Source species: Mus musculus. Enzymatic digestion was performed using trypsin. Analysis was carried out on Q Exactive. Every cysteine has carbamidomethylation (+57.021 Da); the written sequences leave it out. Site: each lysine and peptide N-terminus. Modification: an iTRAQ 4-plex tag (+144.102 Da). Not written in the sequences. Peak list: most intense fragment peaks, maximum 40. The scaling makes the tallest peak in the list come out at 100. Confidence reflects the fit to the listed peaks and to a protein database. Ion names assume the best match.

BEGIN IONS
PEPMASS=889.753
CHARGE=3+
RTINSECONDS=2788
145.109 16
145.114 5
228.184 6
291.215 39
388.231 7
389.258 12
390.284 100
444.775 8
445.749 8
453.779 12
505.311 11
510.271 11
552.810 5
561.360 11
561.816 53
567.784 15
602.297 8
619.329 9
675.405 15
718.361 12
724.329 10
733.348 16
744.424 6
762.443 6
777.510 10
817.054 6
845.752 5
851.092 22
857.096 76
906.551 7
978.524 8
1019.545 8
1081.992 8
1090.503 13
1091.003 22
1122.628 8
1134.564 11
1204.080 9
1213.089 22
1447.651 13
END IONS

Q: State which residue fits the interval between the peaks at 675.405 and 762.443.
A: It works out to 87.038, which fits serine (S) (residue mass 87.032).

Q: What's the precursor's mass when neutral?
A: 2666.237 Da, where the mass equals 3 times (m/z − 1.00728).

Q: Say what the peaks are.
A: y1 +K = 291.215, y2 +V = 390.284, y3 +D = 505.311, y4 +K = 777.510, y4(2+) = 389.258, y5 +E = 906.551, y5(2+) = 453.779, y7 +SE = 1122.628, y7(2+) = 561.816, y8(2+) +D = 619.329, b3 +SGK = 561.360, b4 +N = 675.405, b5 +S = 762.443, b6(2+) +Q = 445.749, b7 +E = 1019.545, b7(2+) = 510.271, b8 +D = 1134.564, b8(2+) = 567.784, y5-18(2+) = 444.775, y7-18(2+) = 552.810, y10-98(2+) = 718.361, b5-18 = 744.424, b9-98(2+) = 602.297, b11-98 = 1447.651, b11-98(2+) = 724.329, b16-98(2+) = 1090.503, precursor-98(3+) = 857.096, KD internal = 388.231, intact tag = 145.109, b16-98(2+) isotope = 1091.003

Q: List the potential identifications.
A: {"SGKNSQEDS[Phospho]EDSEEKDVK": "high, 99%"}